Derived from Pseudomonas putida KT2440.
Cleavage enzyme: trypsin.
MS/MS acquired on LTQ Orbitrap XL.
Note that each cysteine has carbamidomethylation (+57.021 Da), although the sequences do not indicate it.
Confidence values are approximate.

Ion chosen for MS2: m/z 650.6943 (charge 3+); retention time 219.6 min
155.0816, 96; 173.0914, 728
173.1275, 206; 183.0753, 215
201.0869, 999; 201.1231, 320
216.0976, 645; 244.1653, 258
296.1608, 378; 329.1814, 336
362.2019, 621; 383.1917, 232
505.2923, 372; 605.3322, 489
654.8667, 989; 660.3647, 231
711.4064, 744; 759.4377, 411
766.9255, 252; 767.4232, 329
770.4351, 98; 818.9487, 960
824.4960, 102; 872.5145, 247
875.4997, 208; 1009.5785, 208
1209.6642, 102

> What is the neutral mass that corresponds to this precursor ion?
The neutral mass is 1949.061 Da, from (m/z − 1.00728) × 3.

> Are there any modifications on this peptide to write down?
No, none.

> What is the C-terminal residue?
Lysine (K).

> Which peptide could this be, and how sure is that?
EALSQLVAEHLVNAISQK (0.99)

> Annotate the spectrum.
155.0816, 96 [none]; 173.0914, 728 [a2]
173.1275, 206 [int LS-CO]; 183.0753, 215 [b2-H2O]
201.0869, 999 [b2]; 201.1231, 320 [int LS]
216.0976, 645 [int SQ]; 244.1653, 258 [none]
296.1608, 378 [b3-H2O]; 329.1814, 336 [int LSQ]
362.2019, 621 [y3]; 383.1917, 232 [b4-H2O]
505.2923, 372 [y9(2+)]; 605.3322, 489 [y11(2+)]
654.8667, 989 [y12(2+)]; 660.3647, 231 [y6]
711.4064, 744 [y13(2+)]; 759.4377, 411 [y7]
766.9255, 252 [y14-NH3(2+)]; 767.4232, 329 [y14-NH3(2+) M+1]
770.4351, 98 [none]; 818.9487, 960 [y15(2+)]
824.4960, 102 [none]; 872.5145, 247 [y8]
875.4997, 208 [y16(2+)]; 1009.5785, 208 [y9]
1209.6642, 102 [y11]